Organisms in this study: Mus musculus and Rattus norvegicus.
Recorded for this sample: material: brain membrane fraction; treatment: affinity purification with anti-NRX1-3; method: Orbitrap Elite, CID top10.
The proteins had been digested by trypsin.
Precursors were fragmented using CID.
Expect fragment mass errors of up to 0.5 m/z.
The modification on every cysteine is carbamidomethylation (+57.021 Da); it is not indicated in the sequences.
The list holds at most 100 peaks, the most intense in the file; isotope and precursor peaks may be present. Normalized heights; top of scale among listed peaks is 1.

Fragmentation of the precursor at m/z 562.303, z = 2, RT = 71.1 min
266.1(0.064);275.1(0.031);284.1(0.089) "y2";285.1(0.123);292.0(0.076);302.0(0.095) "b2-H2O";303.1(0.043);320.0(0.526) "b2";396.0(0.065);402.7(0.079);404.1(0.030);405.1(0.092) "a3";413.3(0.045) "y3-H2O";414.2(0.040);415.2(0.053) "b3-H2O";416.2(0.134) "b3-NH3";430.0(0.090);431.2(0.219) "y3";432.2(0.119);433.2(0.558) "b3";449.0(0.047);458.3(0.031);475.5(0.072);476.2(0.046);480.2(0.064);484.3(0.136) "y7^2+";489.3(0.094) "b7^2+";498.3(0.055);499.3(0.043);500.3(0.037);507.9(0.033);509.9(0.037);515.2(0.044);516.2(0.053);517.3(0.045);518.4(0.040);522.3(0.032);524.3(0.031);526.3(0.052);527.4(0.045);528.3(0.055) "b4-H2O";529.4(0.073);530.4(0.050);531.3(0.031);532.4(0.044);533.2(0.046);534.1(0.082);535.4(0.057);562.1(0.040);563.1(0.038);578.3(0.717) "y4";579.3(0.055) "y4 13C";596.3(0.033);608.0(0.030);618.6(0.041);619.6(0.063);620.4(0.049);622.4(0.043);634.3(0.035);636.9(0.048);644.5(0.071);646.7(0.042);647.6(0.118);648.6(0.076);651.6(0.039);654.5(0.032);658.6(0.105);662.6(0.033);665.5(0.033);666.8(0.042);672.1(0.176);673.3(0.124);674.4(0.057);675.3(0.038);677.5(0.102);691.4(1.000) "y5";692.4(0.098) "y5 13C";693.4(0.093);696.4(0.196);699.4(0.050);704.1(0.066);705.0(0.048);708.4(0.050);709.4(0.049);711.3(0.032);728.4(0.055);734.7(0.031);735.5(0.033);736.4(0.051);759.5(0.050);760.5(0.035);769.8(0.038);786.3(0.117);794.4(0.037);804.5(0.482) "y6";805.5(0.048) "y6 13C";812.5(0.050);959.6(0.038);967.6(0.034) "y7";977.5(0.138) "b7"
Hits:
* (+27.99)-QYLLFFHK	0.85
Modifications: formylation on the N-terminus
Molecular formula: C57H78N12O12
Intensity explained: 50%
Backbone bonds with an ion: 7 of 7
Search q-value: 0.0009
Observed mass: 1122.591 Da